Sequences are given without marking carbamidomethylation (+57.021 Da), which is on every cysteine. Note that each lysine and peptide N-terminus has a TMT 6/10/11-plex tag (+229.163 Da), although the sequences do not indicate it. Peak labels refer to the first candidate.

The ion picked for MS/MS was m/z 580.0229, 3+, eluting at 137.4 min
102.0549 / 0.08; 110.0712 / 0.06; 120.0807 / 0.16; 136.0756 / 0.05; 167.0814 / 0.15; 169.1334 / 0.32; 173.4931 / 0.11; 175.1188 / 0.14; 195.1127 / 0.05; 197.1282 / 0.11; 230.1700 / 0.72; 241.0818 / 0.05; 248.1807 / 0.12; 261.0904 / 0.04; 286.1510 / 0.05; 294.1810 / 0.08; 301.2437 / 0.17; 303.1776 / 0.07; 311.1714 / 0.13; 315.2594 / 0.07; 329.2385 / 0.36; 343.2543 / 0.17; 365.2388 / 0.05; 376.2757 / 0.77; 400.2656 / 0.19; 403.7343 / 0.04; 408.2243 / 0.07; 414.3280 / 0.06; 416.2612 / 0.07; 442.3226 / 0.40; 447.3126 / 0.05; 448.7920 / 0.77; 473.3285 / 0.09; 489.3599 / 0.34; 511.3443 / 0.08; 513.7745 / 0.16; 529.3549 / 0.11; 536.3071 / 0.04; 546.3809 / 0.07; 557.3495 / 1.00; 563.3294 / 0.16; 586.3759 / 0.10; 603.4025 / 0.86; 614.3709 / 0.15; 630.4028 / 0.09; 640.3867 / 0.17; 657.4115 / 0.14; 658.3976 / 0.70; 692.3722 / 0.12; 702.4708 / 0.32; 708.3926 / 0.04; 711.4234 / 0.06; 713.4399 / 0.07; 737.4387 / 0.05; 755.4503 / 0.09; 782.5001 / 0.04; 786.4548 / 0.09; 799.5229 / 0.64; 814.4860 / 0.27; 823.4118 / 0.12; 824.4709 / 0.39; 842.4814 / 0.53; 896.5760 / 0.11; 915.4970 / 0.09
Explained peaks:
internal PV-28	169.1334
internal PP	195.1127
internal PV	197.1282
intact tag	230.1700
internal PPV	294.1810
a1	301.2437
internal PVN	311.1714
b1	329.2385
y1	376.2757
y5(2+)	400.2656
internal PPVN	408.2243
a2	414.3280
b2	442.3226
y6(2+)	448.7920
y2	489.3599
a3	529.3549
b3	557.3495
y3-17	586.3759
y3	603.4025
a4	630.4028
b4-18	640.3867
b4	658.3976
y4	702.4708
b5-18	737.4387
b5	755.4503
y5-17	782.5001
y5	799.5229
a6	814.4860
b6-18	824.4709
b6	842.4814
y6	896.5760
Top hit: VLDTPSPPVNLK
Certainty: confident, 99%
Chemical formula: C74[13C]8H138N16[15N]2O22; Precursor mass error: +1.5 ppm; Bond coverage: 11 of 11; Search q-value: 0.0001; Measured neutral mass: 1737.047 Da

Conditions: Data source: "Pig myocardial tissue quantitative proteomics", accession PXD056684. The analysed material came from Sus scrofa domesticus. Sample details: strain: Large White; material: myocardial tissue. The digest was prepared with trypsin. The measurements used Orbitrap Fusion as the mass spectrometer and HCD for fragmentation.